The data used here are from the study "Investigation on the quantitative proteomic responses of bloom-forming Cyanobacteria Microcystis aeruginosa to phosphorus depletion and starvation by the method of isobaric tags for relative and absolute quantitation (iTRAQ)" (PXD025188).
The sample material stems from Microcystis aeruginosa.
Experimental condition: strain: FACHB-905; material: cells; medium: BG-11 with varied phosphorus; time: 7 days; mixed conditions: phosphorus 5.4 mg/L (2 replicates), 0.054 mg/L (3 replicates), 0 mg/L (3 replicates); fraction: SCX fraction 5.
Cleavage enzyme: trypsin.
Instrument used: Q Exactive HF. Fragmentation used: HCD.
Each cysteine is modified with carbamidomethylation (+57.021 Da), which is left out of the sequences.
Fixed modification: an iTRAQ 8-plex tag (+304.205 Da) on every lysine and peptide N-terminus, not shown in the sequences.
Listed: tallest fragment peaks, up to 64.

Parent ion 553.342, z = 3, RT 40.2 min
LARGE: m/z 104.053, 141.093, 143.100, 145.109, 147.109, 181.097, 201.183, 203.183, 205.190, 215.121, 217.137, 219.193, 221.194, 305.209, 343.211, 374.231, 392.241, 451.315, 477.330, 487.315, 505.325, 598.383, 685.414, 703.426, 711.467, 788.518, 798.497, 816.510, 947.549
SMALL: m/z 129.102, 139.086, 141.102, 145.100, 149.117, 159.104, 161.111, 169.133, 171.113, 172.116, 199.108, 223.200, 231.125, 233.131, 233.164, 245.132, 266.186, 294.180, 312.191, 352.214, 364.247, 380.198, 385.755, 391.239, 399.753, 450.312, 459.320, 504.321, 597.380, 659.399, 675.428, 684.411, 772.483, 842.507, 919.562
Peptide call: SIPTLMIFK
P(correct): 99%
Calculated monoisotopic mass: 1657.0098 Da | Backbone bonds with an ion: 7 of 8 | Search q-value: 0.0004 | Source protein: Thioredoxin (trxA, B0JMT7) | Residues: 74-82 | Taxon: Microcystis aeruginosa | Measured neutral mass: 1657.004 Da
Fragment matches: 104.053 imm. M, 171.113 int. PT-CO, 181.097 int. PT-H2O, 199.108 int. PT, 217.137 int. LM-CO, 245.132 int. LM, 294.180 int. IPT-H2O, 305.209 cleaved tag, 312.191 int. IPT, 364.247 a1, 392.241 b1, 451.315 y1, 477.330 a2, 487.315 b2-H2O, 505.325 b2, 598.383 y2, 675.428 a4, 685.414 b4-H2O, 703.426 b4, 711.467 y3, 788.518 a5, 798.497 b5-H2O, 816.510 b5, 842.507 y4, 947.549 b6